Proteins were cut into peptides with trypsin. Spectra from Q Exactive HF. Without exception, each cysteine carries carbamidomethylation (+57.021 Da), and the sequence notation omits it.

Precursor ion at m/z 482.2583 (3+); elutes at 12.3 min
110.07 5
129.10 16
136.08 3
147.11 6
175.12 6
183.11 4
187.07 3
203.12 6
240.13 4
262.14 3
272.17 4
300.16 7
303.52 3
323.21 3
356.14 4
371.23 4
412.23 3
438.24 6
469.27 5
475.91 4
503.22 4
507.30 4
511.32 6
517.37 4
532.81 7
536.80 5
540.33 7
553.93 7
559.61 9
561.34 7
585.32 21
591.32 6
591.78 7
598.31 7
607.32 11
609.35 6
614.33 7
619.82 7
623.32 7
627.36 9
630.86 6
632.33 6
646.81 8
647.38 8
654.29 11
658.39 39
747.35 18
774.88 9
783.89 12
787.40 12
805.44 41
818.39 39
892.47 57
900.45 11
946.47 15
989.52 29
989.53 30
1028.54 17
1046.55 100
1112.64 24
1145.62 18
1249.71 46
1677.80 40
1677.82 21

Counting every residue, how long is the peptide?
Length: 15 residues.

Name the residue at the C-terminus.
It is lysine (K).

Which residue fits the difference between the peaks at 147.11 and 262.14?
The distance between the peaks is 115.03, which fits the residue mass of aspartate (D), 115.03.

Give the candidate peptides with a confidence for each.
LGEVGPSGTSGKLDK
Match confidence: secure

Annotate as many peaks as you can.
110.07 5 ?
129.10 16 y1-H2O
136.08 3 ?
147.11 6 y1
175.12 6 ?
183.11 4 ?
187.07 3 ?
203.12 6 ?
240.13 4 ?
262.14 3 y2
272.17 4 ?
300.16 7 b3
303.52 3 ?
323.21 3 ?
356.14 4 ?
371.23 4 ?
412.23 3 ?
438.24 6 b5-H2O
469.27 5 ?
475.91 4 ?
503.22 4 ?
507.30 4 ?
511.32 6 ?
517.37 4 ?
532.81 7 ?
536.80 5 ?
540.33 7 ?
553.93 7 ?
559.61 9 ?
561.34 7 ?
585.32 21 ?
591.32 6 ?
591.78 7 ?
598.31 7 ?
607.32 11 ?
609.35 6 ?
614.33 7 ?
619.82 7 ?
623.32 7 ?
627.36 9 ?
630.86 6 ?
632.33 6 ?
646.81 8 ?
647.38 8 y6
654.29 11 ?
658.39 39 ?
747.35 18 ?
774.88 9 ?
783.89 12 ?
787.40 12 ?
805.44 41 y8
818.39 39 ?
892.47 57 y9
900.45 11 ?
946.47 15 ?
989.52 29 ?
989.53 30 y10
1028.54 17 y11-H2O
1046.55 100 y11
1112.64 24 ?
1145.62 18 y12
1249.71 46 ?
1677.80 40 ?
1677.82 21 ?

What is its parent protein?
Pherophorin domain-containing protein (CHLRE_11g468359v5, A0A2K3D849), residues 64 to 78; the same sequence is also encoded elsewhere (other genes: 1).

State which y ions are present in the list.
y1, y2, y6, y8, y9, y10, y11 and y12.

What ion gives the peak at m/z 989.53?
m/z 989.53, ion y10, the last 10 residues (PSGTSGKLDK), charge 1+.

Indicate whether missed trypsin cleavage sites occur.
No cut occurred after K12, so the count is 1.